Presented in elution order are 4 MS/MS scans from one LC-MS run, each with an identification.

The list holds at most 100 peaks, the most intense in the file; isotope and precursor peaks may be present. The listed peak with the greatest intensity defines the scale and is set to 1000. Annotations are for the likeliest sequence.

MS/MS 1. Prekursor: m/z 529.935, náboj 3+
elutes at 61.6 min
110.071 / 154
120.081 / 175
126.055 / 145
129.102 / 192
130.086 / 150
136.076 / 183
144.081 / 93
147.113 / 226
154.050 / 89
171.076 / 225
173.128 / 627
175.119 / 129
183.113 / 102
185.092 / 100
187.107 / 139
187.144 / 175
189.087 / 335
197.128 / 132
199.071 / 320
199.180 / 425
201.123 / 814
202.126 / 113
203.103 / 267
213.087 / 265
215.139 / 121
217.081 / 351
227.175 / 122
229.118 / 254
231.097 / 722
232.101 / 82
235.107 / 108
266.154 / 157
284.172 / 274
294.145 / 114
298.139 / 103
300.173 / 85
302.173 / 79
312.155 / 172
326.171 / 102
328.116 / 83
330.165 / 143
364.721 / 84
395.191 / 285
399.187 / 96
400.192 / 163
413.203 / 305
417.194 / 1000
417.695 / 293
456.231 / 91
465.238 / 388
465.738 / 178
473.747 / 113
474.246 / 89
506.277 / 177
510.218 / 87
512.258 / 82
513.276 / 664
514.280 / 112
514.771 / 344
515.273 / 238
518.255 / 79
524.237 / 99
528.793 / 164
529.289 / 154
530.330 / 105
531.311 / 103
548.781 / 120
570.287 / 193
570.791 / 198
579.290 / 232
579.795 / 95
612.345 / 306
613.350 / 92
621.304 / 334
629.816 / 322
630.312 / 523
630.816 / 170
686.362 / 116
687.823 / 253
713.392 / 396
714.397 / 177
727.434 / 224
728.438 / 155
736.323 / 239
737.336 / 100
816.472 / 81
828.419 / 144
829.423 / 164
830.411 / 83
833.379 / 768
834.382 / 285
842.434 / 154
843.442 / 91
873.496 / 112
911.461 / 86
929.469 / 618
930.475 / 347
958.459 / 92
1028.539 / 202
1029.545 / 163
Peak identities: y(1) +K (147.113), y(2) +H (284.172), y(4) +TQ (513.276), y(5) +V (612.345), y(6) +T (713.392), y(7) +E (842.434), y(8) +S (929.469), y(8)++ (465.238), y(9) +V (1028.539), y(9)++ (514.771), y(10)++ +E (579.290), y(11)++ +T (629.816), y(12)++ +L (686.362), b(2) +ES (217.081), b(3) +L (330.165), y(1)-H2O (129.102), y(1)-NH3 (130.086), y(8)-H2O (911.461), y(8)-H2O++ (456.231), y(10)-H2O++ (570.287), y(11)-NH3++ (621.304), b(2)-H2O (199.071), b(3)-H2O (312.155), b(4)-H2O (413.203), a(2) (189.087), a(3) (302.173), internal-TEVS (417.194), immonium H (110.071), y(8)++ M+1 (465.738), y(4) M+1 (514.280), y(9)++ M+1 (515.273), y(10)-H2O++ M+1 (570.791), y(10)++ M+1 (579.795), y(5) M+1 (613.350), y(6) M+1 (714.397), y(7) M+1 (843.442), y(8) M+1 (930.475), y(9) M+1 (1029.545)
Proposed peptides:
1) ESLTEVSETVTQHK: 99%
Modifications: none; Elemental formula: C66H110N18O27; Species: Mus musculus

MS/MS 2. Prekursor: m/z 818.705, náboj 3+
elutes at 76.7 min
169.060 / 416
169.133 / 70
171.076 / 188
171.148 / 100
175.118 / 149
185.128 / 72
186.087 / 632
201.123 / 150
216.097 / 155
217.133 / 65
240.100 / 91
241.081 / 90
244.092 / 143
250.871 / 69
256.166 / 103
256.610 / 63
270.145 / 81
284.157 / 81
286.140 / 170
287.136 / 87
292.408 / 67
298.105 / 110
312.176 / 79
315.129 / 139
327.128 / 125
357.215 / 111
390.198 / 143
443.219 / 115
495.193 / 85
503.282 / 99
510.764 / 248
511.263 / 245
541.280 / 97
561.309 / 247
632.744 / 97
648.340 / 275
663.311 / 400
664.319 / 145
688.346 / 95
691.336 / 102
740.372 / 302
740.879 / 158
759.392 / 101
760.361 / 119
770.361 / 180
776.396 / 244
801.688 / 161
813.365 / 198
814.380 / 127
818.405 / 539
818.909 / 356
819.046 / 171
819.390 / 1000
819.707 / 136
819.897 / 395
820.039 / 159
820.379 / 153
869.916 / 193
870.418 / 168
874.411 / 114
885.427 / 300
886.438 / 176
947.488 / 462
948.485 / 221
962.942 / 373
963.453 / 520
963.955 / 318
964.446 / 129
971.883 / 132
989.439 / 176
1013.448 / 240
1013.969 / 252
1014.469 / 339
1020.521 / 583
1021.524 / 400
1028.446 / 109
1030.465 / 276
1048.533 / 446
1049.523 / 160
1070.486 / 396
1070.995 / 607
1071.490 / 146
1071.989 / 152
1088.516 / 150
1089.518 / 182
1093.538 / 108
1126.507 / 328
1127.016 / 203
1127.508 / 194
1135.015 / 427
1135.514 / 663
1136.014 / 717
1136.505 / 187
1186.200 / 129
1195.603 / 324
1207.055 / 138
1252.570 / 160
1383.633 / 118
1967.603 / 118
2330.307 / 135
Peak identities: y(4) (390.198), y(5) +L (503.282), y(6) +C[Carbamidomethyl] (663.311), y(7) +I (776.396), y(9) +PF (1020.521), y(9)++ (510.764), y(15)++ (869.916), y(17)++ +GE (962.942), y(19)++ +NT (1070.486), y(20)++ +E (1135.015), b(2) +GQ (186.087), b(3) +E (315.129), y(20)-NH3++ (1126.507), b(2)-NH3 (169.060), b(3)-NH3 (298.105), a(3) (287.136), internal-GGE (244.092), internal-PFIC[Carbamidomethyl]LG (688.346), y(9)++ M+1 (511.263), y(6) M+1 (664.319), y(15)++ M+1 (870.418), y(9) M+1 (1021.524), y(19)++ M+1 (1070.995), y(19)++ M+2 (1071.490), y(19)++ M+3 (1071.989), y(20)-NH3++ M+1 (1127.016), y(20)-NH3++ M+2 (1127.508), y(20)++ M+1 (1135.514), y(20)++ M+2 (1136.014)
Proposed peptides:
1) GQENTGETRVDSC[Carbamidomethyl]PFIC[Carbamidomethyl]LGGEK: 90%
Modifications: carbamidomethylation on C13 and carbamidomethylation on C17; Elemental formula: C100H160N30O38S2; Species: Mus musculus

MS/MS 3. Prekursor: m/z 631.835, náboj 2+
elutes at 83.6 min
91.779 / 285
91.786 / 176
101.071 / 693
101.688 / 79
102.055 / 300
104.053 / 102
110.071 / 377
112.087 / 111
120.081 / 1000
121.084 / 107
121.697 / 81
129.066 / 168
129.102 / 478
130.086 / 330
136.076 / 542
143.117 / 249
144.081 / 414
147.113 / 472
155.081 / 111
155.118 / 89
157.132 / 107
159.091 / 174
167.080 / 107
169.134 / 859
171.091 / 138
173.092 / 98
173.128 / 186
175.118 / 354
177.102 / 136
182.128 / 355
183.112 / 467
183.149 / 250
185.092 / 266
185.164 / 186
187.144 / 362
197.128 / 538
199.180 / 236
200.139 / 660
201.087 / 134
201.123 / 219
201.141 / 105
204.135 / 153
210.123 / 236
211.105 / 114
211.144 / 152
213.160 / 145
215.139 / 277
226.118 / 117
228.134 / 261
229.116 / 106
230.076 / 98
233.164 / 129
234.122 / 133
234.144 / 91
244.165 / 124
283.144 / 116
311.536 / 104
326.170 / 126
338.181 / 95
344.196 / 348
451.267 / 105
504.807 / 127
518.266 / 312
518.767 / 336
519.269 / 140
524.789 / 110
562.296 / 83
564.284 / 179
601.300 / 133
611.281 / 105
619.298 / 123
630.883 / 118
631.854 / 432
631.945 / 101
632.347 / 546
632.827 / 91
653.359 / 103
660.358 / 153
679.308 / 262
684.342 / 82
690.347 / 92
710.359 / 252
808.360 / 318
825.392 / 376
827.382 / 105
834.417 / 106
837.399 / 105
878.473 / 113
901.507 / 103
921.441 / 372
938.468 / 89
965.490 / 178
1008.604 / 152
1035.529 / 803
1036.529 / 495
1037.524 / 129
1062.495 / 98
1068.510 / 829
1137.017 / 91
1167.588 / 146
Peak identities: y(1) +R (175.118), y(2) +Y (338.181), y(3) +L (451.267), y(5) +C[Carbamidomethyl]V (710.359), y(6) +D (825.392), y(7) +L (938.468), y(8) +P (1035.529), y(8)++ (518.266), b(2) +QV (228.134), y(6)-NH3 (808.360), y(7)-NH3 (921.441), b(2)-H2O (210.123), b(2)-NH3 (211.105), a(1) (101.071), a(2) (200.139), internal-PLD (326.170), immonium R-NH3 (112.087), immonium Y (136.076), a(2) M+1 (201.141), y(8)++ M+1 (518.767), y(8)++ M+2 (519.269), y(8) M+1 (1036.529), y(8) M+2 (1037.524)
Proposed peptides:
1) QVPLDC[Carbamidomethyl]VLYR: 90%
Modifications: carbamidomethylation on C6; Elemental formula: C56H91N15O16S; Species: Mus musculus

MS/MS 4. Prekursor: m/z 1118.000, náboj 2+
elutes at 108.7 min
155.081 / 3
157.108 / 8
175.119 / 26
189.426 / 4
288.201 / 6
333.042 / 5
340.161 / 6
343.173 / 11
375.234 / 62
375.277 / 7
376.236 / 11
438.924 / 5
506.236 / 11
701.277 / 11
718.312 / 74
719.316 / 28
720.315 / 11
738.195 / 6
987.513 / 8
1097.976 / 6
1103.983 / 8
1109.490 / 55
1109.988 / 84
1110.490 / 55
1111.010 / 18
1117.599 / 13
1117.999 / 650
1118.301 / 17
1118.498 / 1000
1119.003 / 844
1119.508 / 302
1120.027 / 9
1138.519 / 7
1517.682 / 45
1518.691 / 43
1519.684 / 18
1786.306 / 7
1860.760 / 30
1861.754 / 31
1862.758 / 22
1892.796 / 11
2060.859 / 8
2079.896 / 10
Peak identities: y(1) +R (175.119), y(2) +I (288.201), y(3) +S (375.234), y(12) (1517.682), y(15) +YPD (1892.796), b(3) +RGE (343.173), b(4) +Y (506.236), b(6) +PD (718.312), b(15) (1860.760), b(17) +SI (2060.859), y(1)-H2O (157.108), b(6)-NH3 (701.277), prec-NH3++ (1109.490), prec++ (1117.999), y(3) M+1 (376.236), b(6) M+1 (719.316), b(6) M+2 (720.315), prec-NH3++ M+1 (1109.988), prec-NH3++ M+2 (1110.490), prec++ M+1 (1118.498), prec++ M+2 (1119.003), prec++ M+3 (1119.508), y(12) M+1 (1518.691), y(12) M+2 (1519.684), b(15) M+1 (1861.754), b(15) M+2 (1862.758)
Proposed peptides:
1) RGEYPDYQQWMGFSDSIR: 90%
Modifications: none; Elemental formula: C99H139N27O31S

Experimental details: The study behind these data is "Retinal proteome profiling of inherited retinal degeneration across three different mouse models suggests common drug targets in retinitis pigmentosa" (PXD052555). Organism: Mus musculus. The sample: material: retina; genotype: Pde6b rd10 homozygous; health: retinitis pigmentosa model; time: postnatal day 38; setting: dark rearing to postnatal day 28, then cyclic light rearing for 9 days; sex: male. Digestion enzyme: trypsin. Which instrument and fragmentation? Q Exactive and HCD.